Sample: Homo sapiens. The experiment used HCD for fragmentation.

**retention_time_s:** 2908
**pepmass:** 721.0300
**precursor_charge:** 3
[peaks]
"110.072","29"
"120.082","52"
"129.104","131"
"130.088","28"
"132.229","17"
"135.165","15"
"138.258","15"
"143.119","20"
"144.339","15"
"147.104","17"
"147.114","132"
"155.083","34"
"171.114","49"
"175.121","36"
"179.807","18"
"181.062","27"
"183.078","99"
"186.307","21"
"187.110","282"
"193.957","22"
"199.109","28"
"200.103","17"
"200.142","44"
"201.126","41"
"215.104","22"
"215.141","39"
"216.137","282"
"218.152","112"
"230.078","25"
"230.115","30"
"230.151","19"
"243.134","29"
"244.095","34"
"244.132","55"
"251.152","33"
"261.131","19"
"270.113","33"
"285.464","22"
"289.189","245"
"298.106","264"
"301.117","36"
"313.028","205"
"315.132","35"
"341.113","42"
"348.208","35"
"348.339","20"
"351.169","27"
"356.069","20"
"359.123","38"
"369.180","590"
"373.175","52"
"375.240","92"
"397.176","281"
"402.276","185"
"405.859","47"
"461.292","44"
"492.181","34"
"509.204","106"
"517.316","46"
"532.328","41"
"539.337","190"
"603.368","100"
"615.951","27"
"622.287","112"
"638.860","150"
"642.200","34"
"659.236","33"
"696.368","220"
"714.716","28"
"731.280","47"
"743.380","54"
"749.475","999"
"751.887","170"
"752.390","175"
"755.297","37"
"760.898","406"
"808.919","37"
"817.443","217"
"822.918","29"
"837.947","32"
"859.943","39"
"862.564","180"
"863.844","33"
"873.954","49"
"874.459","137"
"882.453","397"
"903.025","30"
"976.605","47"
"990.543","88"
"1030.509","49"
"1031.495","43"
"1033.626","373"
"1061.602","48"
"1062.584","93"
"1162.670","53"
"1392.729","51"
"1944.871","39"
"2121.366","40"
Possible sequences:
* QADVNIEDNEGNLPLHLAAK - good
Modifications: none
Error: -6.0 ppm
Share of listed intensity explained: 64%
Backbone bonds with an ion: 17 of 19
Protein's organism: Homo sapiens
Precursor neutral mass: 2160.068 Da
Order not shown by the fragments: Q1-A2, P14-L15
Annotation:
110.072,immonium H
129.104,y1-H2O
130.088,y1-NH3
147.114,y1
183.078,b2-NH3
187.110,int DV-CO
200.103,b2
200.142,y2-H2O
201.126,y2-NH3
215.104,int DV
215.141,int IE-CO
218.152,y2
230.078,int DN
243.134,int IE
244.095,int NE
251.152,int LH
289.189,y3
298.106,b3-NH3
301.117,int NEG
315.132,b3
341.113,int EDN-H2O
348.208,int PLH
359.123,int EDN
375.240,y7²⁺
397.176,b4-NH3
402.276,y4
461.292,int LPLH
517.316,y10²⁺
532.328,int PLHLA
539.337,y5
603.368,int PLHLAA
638.860,y12²⁺
696.368,y13²⁺
749.475,y7
751.887,y14-H2O²⁺
752.390,y14-NH3²⁺
760.898,y14²⁺
808.919,y15-NH3²⁺
817.443,y15²⁺
862.564,y8
874.459,y16²⁺
976.605,y9
1033.626,y10
1162.670,y11